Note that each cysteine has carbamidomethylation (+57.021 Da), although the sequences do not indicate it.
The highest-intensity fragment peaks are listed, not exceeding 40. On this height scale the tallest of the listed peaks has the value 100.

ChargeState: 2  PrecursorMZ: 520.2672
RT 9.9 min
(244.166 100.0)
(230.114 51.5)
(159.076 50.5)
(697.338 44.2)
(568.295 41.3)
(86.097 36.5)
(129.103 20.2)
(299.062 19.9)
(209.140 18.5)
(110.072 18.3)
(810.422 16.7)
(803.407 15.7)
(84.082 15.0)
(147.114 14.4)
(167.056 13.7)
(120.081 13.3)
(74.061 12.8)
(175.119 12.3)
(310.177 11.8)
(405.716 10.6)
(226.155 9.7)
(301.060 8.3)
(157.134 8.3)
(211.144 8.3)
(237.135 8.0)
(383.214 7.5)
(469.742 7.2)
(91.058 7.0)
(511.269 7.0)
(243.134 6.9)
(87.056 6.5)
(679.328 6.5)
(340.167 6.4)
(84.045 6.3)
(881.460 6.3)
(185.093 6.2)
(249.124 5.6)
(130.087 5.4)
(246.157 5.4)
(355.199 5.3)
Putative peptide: TGALEGQHAR - 99%
Calculated monoisotopic mass: 1038.5207 Da; Precursor mass error: -0.8 ppm; Matched intensity: 52%; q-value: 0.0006; Measured neutral mass: 1038.520 Da; Cleavage: one end was not made by the enzyme
Assigned peaks: [(74.061, "a1"), (84.045, "imm. E-H2O"), (86.097, "imm. L/I"), (110.072, "imm. H"), (159.076, "b2"), (175.119, "y1"), (230.114, "b3"), (243.134, "LE internal"), (246.157, "y2"), (340.167, "y6-H2O 2+"), (383.214, "y3"), (405.716, "y7 2+"), (469.742, "y9 2+"), (511.269, "y4"), (568.295, "y5"), (679.328, "y6-H2O"), (697.338, "y6"), (810.422, "y7"), (881.460, "y8")]

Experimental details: Protein digestion was performed with trypsin. Peptides were fragmented with HCD.